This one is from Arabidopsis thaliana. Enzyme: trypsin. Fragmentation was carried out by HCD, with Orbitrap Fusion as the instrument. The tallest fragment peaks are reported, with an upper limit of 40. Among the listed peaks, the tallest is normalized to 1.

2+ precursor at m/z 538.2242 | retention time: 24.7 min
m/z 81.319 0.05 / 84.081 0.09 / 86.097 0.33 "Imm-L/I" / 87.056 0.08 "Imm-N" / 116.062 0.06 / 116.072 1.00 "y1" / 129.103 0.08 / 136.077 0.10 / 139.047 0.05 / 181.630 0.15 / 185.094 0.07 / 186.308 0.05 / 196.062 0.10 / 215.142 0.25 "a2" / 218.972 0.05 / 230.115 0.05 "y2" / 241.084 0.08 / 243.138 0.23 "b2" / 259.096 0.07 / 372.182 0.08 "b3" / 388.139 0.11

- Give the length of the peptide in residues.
  9 amino acid residues.

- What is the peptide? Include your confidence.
  1) IEEEEDTNP (fairly confident)

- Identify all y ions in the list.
  y1 and y2.

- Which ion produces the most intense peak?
  At m/z 116.072 the ion is y1, which denotes the last residue (P), charge 1+.